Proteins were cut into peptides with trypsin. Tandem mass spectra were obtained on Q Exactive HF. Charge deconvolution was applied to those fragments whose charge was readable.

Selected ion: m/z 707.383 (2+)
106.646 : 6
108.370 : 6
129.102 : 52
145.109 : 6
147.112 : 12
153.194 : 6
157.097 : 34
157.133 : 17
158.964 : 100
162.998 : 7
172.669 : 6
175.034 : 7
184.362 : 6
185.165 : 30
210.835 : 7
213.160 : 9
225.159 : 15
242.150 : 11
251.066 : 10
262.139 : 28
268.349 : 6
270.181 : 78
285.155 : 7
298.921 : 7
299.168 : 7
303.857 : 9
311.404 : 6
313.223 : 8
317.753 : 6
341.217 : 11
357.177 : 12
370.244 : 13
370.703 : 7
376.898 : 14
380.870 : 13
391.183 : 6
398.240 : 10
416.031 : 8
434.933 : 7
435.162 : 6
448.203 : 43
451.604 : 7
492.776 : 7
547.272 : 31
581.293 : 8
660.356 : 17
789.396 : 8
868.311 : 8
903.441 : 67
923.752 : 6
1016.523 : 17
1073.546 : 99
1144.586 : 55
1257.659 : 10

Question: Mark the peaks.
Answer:
129.102,a2
147.112,y1
157.097,b2
185.165,int VL-CO
213.160,int VL
242.150,int LAG
262.139,y2
270.181,b3
285.155,int GIN
313.223,a4
341.217,b4
357.177,int INE
370.244,a5
391.183,y3
398.240,b5
448.203,y4
547.272,y5
660.356,y6
789.396,y7
903.441,y8
1016.523,y9
1073.546,y10
1144.586,y11
1257.659,y12

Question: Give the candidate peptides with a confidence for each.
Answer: GVLAGINELVGEDK
How sure: 0.99